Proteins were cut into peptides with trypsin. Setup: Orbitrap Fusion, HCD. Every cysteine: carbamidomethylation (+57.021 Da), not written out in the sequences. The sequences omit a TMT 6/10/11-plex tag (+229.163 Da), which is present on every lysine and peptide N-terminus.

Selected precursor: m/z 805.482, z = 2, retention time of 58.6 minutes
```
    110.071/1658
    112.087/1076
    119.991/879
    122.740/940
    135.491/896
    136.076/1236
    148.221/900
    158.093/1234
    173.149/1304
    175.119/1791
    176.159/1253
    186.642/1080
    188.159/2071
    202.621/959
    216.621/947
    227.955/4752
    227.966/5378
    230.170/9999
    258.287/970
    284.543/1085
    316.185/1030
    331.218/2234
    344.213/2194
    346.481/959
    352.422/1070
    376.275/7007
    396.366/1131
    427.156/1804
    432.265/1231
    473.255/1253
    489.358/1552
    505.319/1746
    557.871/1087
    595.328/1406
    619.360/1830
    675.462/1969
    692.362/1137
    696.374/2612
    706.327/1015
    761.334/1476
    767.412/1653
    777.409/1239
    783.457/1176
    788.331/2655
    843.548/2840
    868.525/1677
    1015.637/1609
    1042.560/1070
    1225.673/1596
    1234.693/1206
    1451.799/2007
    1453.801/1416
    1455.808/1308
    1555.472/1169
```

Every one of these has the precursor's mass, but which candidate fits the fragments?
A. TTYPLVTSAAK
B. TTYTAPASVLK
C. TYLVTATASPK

Choose B, TTYTAPASVLK. b and y ion matches: 6 for A, 11 for B and 3 for C.

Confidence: very strong, 99%
Annotation: 376.275 = y1; 489.358 = y2; 675.462 = y4; 843.548 = y6; 1015.637 = y8; 331.218 = b1; 432.265 = b2; 595.328 = b3; 696.374 = b4; 767.412 = b5; 1234.693 = b10; 136.076 = Imm-Y; 230.170 = whole tag